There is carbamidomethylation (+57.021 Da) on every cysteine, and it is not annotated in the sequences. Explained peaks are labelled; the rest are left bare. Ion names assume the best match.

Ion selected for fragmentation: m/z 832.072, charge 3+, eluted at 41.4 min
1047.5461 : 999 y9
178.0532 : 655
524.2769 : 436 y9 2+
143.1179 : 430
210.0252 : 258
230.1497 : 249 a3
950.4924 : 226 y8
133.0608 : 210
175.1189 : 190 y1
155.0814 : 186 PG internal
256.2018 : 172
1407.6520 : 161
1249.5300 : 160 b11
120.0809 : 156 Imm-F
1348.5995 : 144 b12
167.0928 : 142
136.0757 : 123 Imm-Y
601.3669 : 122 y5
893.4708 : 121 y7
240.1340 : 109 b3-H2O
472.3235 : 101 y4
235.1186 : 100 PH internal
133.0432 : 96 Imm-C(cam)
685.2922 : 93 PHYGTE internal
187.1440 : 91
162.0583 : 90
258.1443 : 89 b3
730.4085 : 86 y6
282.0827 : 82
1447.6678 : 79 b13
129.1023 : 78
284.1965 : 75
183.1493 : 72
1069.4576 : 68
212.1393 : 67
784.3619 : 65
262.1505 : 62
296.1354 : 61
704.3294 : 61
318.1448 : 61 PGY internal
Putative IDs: {"GSICFPHYGTEVVPGYEEALIR": "90%"}
Mods: only the fixed ones
Formula: C113H168N28O34S
Monoisotopic mass: 2493.1998 Da
Bonds covered: 10 of 21
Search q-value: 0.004
Specificity: one end was not made by the enzyme

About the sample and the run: This one is from Macrostomum lignano. Sample details: strain: DV1; material: adhesive footprints. Digested with trypsin. Instrument used: Q Exactive. Fragmentation used: HCD.